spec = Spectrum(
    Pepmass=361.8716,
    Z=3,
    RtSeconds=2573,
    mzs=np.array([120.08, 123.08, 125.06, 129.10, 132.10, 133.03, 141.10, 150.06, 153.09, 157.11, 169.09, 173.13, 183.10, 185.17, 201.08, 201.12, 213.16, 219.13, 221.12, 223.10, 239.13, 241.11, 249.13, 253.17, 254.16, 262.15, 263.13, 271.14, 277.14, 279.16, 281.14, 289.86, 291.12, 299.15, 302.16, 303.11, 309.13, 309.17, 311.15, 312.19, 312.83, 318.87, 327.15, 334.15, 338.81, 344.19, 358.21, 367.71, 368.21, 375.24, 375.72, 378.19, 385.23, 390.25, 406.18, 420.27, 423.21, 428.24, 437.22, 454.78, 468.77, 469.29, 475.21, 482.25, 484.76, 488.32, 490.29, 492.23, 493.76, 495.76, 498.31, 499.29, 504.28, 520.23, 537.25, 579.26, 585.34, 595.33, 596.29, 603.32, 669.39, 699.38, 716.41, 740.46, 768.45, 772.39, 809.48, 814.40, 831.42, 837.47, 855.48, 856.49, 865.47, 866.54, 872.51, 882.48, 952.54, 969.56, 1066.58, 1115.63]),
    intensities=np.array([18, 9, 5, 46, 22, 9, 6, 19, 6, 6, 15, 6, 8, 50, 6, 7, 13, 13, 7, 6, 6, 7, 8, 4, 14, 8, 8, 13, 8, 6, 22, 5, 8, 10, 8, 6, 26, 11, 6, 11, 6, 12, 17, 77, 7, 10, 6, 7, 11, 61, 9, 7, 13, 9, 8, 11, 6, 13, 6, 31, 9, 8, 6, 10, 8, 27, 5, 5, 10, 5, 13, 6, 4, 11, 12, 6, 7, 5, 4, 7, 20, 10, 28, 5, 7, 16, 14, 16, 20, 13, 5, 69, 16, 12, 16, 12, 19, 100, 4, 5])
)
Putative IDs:
1. NPRNNLRSL: 99%
Modified residues: none; Elemental formula: C44H78N18O14; Calculated monoisotopic mass: 1082.5945 Da; Precursor mass error: -1.4 ppm; Share of listed intensity explained: 27%; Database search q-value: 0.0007; Species: Homo sapiens; Observed mass: 1082.593 Da
Assigned peaks:
132.10 y(1)
201.12 y(2)-18
219.13 y(2)
358.21 y(3)-17
368.21 b(3)
375.24 y(3)
428.24 y(7)-17^2+
482.25 b(4)
488.32 y(4)
579.26 b(5)-17
585.34 y(5)-17
595.33 internal PRNNL
596.29 b(5)
699.38 y(6)-17
716.41 y(6)
855.48 y(7)-17
872.51 y(7)
952.54 y(8)-17
969.56 y(8)

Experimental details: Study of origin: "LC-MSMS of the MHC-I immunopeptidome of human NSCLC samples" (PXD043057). The sample was sourced from Homo sapiens. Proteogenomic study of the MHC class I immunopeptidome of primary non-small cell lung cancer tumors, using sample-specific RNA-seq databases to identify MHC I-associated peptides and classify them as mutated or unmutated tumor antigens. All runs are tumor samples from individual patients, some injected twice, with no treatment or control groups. The sample: material: lung tumor tissue; clinical group: non-small cell lung carcinoma; extract: MHC class I immunoprecipitation (W6/32), eluted peptides. A protease was not used on the sample before the peptides were measured. The experiment used orbitrap as its mass spectrometer.